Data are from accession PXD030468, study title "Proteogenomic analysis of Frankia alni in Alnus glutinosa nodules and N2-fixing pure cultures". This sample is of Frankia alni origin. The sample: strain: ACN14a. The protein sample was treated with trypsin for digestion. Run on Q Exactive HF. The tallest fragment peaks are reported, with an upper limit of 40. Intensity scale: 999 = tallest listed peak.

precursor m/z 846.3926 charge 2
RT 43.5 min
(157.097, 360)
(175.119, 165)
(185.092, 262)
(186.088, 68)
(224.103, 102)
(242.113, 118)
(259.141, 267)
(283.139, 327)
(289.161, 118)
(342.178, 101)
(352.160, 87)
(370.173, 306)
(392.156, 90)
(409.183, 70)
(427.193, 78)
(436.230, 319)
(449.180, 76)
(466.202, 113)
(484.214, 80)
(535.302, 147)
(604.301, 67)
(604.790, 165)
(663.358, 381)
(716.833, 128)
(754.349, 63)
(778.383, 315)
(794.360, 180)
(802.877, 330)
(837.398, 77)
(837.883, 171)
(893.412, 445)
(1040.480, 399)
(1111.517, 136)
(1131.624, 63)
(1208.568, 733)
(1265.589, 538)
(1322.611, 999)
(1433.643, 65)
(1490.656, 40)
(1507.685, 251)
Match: SPGQGGPAFDDQVFNR (prob. 99%)
PTMs: none | Elemental formula: C73H106N22O25 | Theoretical neutral mass: 1690.7699 Da | Precursor mass error: +0.4 ppm | Explained intensity: 93% | Cleavages seen: 15 of 15 | Protein: ATP-dependent Clp protease proteolytic subunit (clpP, Q0RPH3) | Location: 18-33 | Protein's organism: Frankia alni | Observed mass: 1690.771 Da | Order taken from the database: none
Assigned peaks:
- y1, 175.119
- y2, 289.161
- y3, 436.230
- y4, 535.302
- y5, 663.358
- y6, 778.383
- y7, 893.412
- y8, 1040.480
- y9, 1111.517
- y10, 1208.568
- y10++, 604.790
- y11, 1265.589
- y12, 1322.611
- y14, 1507.685
- y14++, 754.349
- y15++, 802.877
- b2, 185.092
- b3, 242.113
- b4, 370.173
- b5, 427.193
- b6, 484.214
- y13-NH3, 1433.643
- y13-H2O++, 716.833
- y14-NH3, 1490.656
- y15-NH3++, 794.360
- b3-H2O, 224.103
- b4-H2O, 352.160
- b5-H2O, 409.183
- b6-H2O, 466.202
- a2, 157.097
- a4, 342.178
- parent-NH3++, 837.883
- int(GQ), 186.088
- int(PGQ), 283.139